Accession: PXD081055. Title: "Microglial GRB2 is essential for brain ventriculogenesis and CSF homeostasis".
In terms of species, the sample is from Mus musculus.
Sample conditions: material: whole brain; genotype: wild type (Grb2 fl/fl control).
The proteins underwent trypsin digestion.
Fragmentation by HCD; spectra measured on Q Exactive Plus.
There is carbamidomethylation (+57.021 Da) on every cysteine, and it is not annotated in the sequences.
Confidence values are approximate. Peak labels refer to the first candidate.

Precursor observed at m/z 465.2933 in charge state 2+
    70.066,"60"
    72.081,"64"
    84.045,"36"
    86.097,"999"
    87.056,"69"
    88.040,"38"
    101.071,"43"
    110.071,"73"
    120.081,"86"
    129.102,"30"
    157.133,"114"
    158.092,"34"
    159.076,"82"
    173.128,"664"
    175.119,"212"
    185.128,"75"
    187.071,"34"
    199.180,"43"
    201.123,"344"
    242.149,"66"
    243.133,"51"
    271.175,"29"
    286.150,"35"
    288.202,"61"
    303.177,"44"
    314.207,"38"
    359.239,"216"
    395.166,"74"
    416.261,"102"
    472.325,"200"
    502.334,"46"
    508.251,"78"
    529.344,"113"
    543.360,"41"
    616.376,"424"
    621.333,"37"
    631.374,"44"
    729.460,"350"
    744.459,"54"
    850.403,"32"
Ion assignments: [(175.119, "y1"), (303.177, "y2"), (416.261, "y3"), (529.344, "y4"), (616.376, "y5"), (729.460, "y6"), (201.123, "b2"), (314.207, "b3"), (158.092, "y1-NH3"), (286.150, "y2-NH3"), (173.128, "a2"), (242.149, "int(LQ)"), (84.045, "imm(Q-NH3)"), (86.097, "imm(L/I)"), (101.071, "imm(Q)")]
Best match: SLLSILQR
ID confidence: very strong
Share of listed intensity explained: 67%; Backbone bonds with an ion: 6 of 7; Observed mass: 928.572 Da; Order taken from the database: S1-L2